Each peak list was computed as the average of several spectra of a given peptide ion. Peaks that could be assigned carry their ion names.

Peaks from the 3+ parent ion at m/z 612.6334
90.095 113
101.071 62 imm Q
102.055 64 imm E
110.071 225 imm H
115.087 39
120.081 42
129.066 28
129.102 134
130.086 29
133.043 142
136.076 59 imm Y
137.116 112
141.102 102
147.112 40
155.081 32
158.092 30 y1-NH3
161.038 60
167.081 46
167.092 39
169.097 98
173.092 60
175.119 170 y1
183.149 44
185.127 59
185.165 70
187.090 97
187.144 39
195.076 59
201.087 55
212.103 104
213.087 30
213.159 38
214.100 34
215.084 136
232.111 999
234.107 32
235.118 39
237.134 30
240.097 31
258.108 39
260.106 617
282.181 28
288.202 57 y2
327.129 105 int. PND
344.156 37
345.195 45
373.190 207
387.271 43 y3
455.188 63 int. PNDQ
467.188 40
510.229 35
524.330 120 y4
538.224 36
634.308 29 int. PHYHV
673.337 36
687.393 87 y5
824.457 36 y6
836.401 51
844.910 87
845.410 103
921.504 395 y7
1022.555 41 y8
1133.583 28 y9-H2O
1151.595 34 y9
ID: VPNDQMETPHYHVLR (99%)
PTMs: none; Formula: C80H122N24O24S; Matched intensity: 27%; Bond coverage: 9 of 14; Species: Escherichia coli; Residues the ladder does not order: V1-M6

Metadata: Sample organism: Escherichia coli. Fragmentation: HCD.